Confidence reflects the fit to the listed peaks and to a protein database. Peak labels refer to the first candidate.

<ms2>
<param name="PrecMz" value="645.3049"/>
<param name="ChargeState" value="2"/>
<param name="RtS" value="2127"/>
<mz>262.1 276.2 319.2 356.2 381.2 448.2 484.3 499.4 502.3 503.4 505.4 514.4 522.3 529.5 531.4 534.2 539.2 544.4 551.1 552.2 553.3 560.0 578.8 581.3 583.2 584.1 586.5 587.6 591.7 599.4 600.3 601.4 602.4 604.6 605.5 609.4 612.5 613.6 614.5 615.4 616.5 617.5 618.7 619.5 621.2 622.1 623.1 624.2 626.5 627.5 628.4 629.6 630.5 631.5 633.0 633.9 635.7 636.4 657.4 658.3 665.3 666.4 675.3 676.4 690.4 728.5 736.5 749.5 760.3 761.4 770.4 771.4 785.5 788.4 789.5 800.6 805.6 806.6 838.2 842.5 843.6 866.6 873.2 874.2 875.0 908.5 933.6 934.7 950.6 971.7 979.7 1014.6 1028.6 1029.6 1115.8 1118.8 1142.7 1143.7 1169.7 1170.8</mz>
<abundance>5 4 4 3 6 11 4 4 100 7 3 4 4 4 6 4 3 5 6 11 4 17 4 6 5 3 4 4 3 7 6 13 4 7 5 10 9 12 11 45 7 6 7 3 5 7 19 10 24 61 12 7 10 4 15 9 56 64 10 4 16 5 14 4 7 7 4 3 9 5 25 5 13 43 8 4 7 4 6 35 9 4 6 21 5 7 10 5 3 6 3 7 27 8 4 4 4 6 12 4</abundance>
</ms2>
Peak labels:
276.2: y2
502.3: y4
615.4: y5
728.5: y6
785.5: y7
842.5: y8
1028.6: y10
262.1: b2
319.2: b3
448.2: b4
675.3: b7
788.4: b8
1014.6: b10
1143.7: b11
484.3: y4-H2O
657.4: b7-H2O
770.4: b8-H2O
636.4: p-H2O(2+)
503.4: y4 iso1
616.5: y5 iso1
658.3: b7-H2O iso1
676.4: b7 iso1
771.4: b8-H2O iso1
789.5: b8 iso1
843.6: y8 iso1
1029.6: y10 iso1
Top hit: C(+71.04)SGEGGILPEEK (0.99)
Modified residues: propionamide on C1
Molecular formula: C53H88N14O21S
Bonds covered: 9 of 11
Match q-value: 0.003
Source protein: Oxidative stress glutamate synthase (CD630_08280, Q18A21)
Precursor neutral mass: 1288.595 Da
Residues the ladder does not order: C1-S2, P9-E10

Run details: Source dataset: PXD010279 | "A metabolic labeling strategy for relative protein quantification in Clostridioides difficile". The sample under study is from Clostridioides difficile 630. Recorded for this sample: strain: 630Δerm; material: cells; extract: cytosolic protein fraction; medium: brain heart infusion (BHI) complex medium; time: late exponential phase; internal standard: 15N-labelled cells grown on 15N-CDCM. The protein sample was treated with trypsin for digestion. The instrument in this experiment was LTQ Orbitrap Velos; ions were fragmented by CID. Fragment m/z values are accurate only to about 0.5.